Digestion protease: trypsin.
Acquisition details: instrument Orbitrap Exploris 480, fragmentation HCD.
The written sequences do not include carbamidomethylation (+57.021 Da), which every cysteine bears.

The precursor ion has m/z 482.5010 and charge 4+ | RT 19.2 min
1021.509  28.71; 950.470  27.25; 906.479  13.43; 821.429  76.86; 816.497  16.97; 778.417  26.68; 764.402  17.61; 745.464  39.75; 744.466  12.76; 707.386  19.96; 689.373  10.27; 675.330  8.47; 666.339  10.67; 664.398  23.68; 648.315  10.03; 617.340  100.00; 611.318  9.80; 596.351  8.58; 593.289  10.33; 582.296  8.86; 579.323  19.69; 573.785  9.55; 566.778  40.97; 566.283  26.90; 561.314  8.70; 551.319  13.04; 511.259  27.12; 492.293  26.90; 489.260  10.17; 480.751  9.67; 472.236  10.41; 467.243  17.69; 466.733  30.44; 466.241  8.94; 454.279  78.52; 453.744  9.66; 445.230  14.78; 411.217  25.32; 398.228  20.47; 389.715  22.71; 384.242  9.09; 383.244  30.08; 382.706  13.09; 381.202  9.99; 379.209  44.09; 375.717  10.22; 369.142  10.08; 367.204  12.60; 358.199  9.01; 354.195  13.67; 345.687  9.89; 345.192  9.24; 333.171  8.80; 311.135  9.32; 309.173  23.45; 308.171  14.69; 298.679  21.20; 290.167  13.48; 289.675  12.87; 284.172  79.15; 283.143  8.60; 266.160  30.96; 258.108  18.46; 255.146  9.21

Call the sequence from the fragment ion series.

Neutral precursor mass: 1925.975 Da, from m/z 482.5010 at charge 4+.

y ions in order from the C-terminus, measured from water plus a proton (19.018):
y2 284.172: +265.154 = a gap that could be H + K
y3 383.244: +99.072 = V
y4 454.279: +71.035 = A
y5 617.340: +163.061 = Y
y6 764.402: +147.062 = F
y7 821.429: +57.027 = G
y8 950.470: +129.041 = E
y9 1021.509: +71.039 = A
The whole peptide (MH+) lies 905.47 above the last y ion, matching an unread stretch

b ions read from the N-terminal end; the starting point is a proton (1.007):
b? 379.209: +378.202 = an unread stretch
b? 492.293: +113.084 = L/I
b? 579.323: +87.030 = S
b? 707.386: +128.063 = Q
b? 778.417: +71.031 = A
b? 906.479: +128.062 = Q

The steps fix [378.202 Da]LSQAQAEGFYAV[265.154 Da], where a mass stands for residues that they leave open. Mass does not tell L from I, so L stands for either.

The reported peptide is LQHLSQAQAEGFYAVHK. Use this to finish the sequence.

378.202: LQH, 378.202 by calculation
265.154: HK, 265.154 by calculation
Its calculated mass is 1925.975 Da, and the precursor gives 1925.975.

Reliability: near certain, 99%
Fragment matches:
ion	m/z
y2	284.172
y3	383.244
y4	454.279
y5	617.340
y5^2	309.173
y6	764.402
y6^2	382.706
y7	821.429
y7^2	411.217
y8	950.470
y9	1021.509
y9^2	511.259
b3	379.209
b4	492.293
b5	579.323
b5^2	290.167
b6	707.386
b6^2	354.195
b7	778.417
b7^2	389.715
b8	906.479
b8^2	453.744
b9^2	489.260
b11^2	582.296
y2-H2O	266.160
y8-H2O^2	466.733
y10-H2O^2	566.283
y10-NH3^2	566.778
b5-H2O	561.314
b6-H2O	689.373
b6-H2O^2	345.192
b6-NH3^2	345.687
b7-NH3^2	381.202
b8-NH3^2	445.230
b9-NH3^2	480.751
b11-NH3^2	573.785
AEG internal	258.108
AVH internal	308.171
QHLS internal	466.241